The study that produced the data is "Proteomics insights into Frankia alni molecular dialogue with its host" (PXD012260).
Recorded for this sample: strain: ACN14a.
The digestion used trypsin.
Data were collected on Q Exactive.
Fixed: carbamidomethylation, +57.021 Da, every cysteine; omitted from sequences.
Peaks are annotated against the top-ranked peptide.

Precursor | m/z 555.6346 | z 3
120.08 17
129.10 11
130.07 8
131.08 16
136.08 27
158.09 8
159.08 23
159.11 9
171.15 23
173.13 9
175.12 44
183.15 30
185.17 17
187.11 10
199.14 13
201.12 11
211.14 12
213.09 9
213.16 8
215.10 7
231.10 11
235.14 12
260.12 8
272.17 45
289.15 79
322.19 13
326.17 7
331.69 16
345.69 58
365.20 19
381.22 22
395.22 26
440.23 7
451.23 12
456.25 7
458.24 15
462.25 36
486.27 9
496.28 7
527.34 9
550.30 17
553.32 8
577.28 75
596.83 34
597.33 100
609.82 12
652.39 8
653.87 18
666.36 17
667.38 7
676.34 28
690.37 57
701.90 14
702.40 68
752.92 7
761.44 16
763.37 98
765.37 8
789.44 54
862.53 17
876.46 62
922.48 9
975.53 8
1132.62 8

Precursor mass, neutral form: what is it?
1663.882 Da, the result of (m/z minus 1.00728) times 3.

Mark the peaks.
763.37 y6, 289.15 b5(2+), 577.28 b5, 876.46 y7, 345.69 b6(2+), 690.37 b6, 789.44 b7, 175.12 y1, 462.25 y3, 676.34 y5, 395.22 b7(2+), 365.20 b3, 185.17 int. LV-28, 761.44 a7, 201.12 int. IS, 187.11 int. SV, 159.11 int. SV-28, 213.09 int. PD, 486.27 b9-18(2+), 173.13 int. IS-28, 213.16 int. LV, 975.53 y8, 158.09 y1-17, 326.17 int. PDL, 215.10 int. VD

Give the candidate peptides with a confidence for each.
ARHPDLVISVDTWR - 99%

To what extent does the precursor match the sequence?
The error is +1.5 ppm relative to the theoretical m/z of 555.6338.